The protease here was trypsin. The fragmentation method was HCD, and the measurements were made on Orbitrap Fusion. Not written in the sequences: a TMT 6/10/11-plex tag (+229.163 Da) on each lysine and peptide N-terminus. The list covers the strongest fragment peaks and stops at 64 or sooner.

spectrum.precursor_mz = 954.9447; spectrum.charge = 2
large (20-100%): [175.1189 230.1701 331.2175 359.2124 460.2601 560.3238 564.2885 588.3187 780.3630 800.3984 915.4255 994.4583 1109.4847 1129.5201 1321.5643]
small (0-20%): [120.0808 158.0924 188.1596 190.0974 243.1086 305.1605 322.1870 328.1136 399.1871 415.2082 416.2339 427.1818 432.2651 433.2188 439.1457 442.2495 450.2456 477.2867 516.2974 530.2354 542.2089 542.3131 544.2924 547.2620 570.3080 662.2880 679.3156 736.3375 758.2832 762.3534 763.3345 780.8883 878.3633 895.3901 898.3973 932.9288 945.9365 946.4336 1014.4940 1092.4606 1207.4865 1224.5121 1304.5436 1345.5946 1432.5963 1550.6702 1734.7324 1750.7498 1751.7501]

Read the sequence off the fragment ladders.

Charge 2+ and m/z 954.9447 put the neutral mass of the precursor at 1907.875 Da.

y-ion ladder, read starting at the C-terminus, from H2O plus a proton (19.018):
y1 175.1189: +156.1011 = R
y2 322.1870: +147.0681 = F
y3 450.2456: +128.0586 = Q
y4 564.2885: +114.0429 = N
y5 679.3156: +115.0271 = D
y6 780.3630: +101.0474 = T
y7 895.3901: +115.0271 = D
y8 994.4583: +99.0682 = V
y9 1109.4847: +115.0264 = D
y10 1224.5121: +115.0274 = D
y11 1321.5643: +97.0522 = P
y13 1550.6702: +229.1059 = a gap (could be Q + T, in either order)
Beyond the last y ion, up to the whole peptide (MH+): 358.21 = E with the terminal +229.16

From the N-terminus, the b series, with one proton (1.007) as its origin:
b1 359.2124: +358.2051 = E with the terminal +229.16
b2 460.2601: +101.0477 = T
b3 588.3187: +128.0586 = Q
b5 800.3984: +212.0797 = a gap (could be D + P, in either order)
b6 915.4255: +115.0271 = D
b7 1014.4940: +99.0685 = V
b8 1129.5201: +115.0261 = D
b10 1345.5946: +216.0745 = a gap (could be C + L/I, or D + T, or E + S, in either order)

This spectrum was matched to ETQPDDVDTDNQFR, which has a computed mass of 1907.870 Da.

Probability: 99%
Marked peaks:
564.2885  y4
780.3630  y6
588.3187  b3
359.2124  b1
915.4255  b6
994.4583  y8
230.1701  whole tag
1321.5643  y11
460.2601  b2
1109.4847  y9
560.3238  a3
331.2175  a1
800.3984  b5
175.1189  y1
1129.5201  b8
547.2620  y4-NH3
432.2651  a2
328.1136  internal PDD
1550.6702  y13
570.3080  b3-H2O
946.4336  p-NH3++
895.3901  y7
1014.4940  b7
1345.5946  b10
542.2089  internal PDDVD
305.1605  y2-NH3
322.1870  y2
158.0924  y1-NH3
450.2456  y3
945.9365  p-H2O++
1432.5963  y12-NH3
679.3156  y5
243.1086  internal NQ
442.2495  b2-H2O
1224.5121  y10
878.3633  y7-NH3
1304.5436  y11-NH3
1092.4606  y9-NH3
763.3345  y6-NH3
433.2188  y3-NH3
427.1818  internal PDDV
120.0808  imm(F)
662.2880  y5-NH3
762.3534  y6-H2O
898.3973  b6-NH3
1207.4865  y10-NH3